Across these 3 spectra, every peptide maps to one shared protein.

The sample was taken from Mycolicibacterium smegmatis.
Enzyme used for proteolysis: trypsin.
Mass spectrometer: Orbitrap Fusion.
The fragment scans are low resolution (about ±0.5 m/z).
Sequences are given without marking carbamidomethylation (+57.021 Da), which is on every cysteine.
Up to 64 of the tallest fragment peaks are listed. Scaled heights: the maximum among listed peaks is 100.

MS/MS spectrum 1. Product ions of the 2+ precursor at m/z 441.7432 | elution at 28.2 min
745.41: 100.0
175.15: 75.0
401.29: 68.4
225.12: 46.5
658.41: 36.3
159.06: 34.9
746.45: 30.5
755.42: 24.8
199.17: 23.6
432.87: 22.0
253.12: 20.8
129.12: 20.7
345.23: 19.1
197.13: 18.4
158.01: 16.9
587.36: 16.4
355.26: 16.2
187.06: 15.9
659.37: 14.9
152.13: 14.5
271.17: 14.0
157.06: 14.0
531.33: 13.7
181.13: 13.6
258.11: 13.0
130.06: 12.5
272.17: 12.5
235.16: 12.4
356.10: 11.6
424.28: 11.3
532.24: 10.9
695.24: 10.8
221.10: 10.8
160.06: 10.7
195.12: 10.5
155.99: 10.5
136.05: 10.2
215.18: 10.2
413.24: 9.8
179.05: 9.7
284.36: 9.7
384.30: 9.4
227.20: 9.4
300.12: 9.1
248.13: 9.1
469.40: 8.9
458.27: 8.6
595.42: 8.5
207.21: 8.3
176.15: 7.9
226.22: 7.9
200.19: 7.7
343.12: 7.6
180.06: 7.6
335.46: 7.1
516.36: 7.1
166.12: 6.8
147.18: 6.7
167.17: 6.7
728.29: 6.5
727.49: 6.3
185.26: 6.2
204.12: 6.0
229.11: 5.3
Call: HSAADLLR [99%]
Annotation:
  175.15 y1 +R
  401.29 y3 +LL
  516.36 y4 +D
  587.36 y5 +A
  658.41 y6 +A
  745.41 y7 +S
  225.12 b2 +HS
  595.42 b6
  271.17 y2-NH3
  384.30 y3-NH3
  727.49 y7-H2O
  197.13 a2
  432.87 parent-H2O^2+
  659.37 y6 isotope
  746.45 y7 isotope

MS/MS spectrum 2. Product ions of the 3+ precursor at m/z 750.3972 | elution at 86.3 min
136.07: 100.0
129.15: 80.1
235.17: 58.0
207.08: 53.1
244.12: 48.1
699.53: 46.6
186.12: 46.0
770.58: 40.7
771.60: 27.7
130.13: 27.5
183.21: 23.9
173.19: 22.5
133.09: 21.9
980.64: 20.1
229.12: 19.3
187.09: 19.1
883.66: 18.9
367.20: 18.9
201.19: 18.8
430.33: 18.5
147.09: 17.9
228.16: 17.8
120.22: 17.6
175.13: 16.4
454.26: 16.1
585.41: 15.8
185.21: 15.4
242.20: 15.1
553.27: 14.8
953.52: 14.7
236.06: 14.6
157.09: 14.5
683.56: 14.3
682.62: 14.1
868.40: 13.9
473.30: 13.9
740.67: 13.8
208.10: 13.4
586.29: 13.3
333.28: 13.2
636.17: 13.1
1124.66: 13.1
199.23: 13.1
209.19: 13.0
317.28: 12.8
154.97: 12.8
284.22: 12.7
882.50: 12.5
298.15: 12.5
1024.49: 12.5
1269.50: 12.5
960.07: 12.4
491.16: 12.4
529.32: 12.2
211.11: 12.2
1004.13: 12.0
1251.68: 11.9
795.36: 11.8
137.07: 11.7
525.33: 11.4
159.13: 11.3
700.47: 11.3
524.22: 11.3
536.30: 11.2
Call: DQVEADHASATSGPLAGLVLAVK [99%]
Annotation:
  147.09 y1 +K
  317.28 y3 +AV
  159.13 y3^2+
  430.33 y4 +L
  529.32 y5 +V
  699.53 y7 +GL
  770.58 y8 +A
  883.66 y9 +L
  980.64 y10 +P
  1124.66 y12 +SG
  244.12 b2 +DQ
  795.36 b7
  1024.49 b10 +ASA
  1269.50 b13 +TSG
  740.67 b15^2+ +PL
  129.15 y1-H2O
  228.16 y2-H2O
  454.26 b4-H2O
  700.47 y7 isotope

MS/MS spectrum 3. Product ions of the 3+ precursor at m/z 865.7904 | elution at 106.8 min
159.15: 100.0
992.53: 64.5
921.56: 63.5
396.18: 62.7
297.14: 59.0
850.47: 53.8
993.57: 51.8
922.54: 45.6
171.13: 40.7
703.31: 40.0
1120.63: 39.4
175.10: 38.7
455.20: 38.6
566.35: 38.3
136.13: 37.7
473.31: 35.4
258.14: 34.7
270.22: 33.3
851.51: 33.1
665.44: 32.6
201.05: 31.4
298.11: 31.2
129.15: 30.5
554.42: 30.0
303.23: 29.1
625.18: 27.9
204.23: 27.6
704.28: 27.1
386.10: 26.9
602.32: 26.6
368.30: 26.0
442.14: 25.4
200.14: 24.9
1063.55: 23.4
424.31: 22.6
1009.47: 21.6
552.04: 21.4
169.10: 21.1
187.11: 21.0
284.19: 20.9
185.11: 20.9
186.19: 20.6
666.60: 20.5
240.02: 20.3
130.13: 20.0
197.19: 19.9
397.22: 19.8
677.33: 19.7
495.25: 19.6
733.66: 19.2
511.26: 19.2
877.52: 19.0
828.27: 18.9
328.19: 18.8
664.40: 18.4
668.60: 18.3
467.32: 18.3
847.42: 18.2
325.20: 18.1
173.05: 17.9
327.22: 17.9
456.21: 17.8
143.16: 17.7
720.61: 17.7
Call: VAVPAQVPELDVAWQAAFTEAVQR [99%]
Annotation:
  175.10 y1 +R
  303.23 y2 +Q
  473.31 y4 +AV
  602.32 y5 +E
  703.31 y6 +T
  850.47 y7 +F
  921.56 y8 +A
  992.53 y9 +A
  1120.63 y10 +Q
  171.13 b2 +VA
  270.22 b3 +V
  566.35 b6 +PAQ
  665.44 b7 +V
  455.20 y4-H2O
  143.16 a2
  159.15 imm W
  851.51 y7 isotope
  922.54 y8 isotope
  993.57 y9 isotope

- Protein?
  Allophanate hydrolase (atzF, A0QUF4).

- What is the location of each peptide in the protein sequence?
  DQVEADHASATSGPLAGLVLAVK (28-50), VAVPAQVPELDVAWQAAFTEAVQR (223-246), HSAADLLR (309-316).

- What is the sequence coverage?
  They account for 55 of the protein's 556 residues (10%).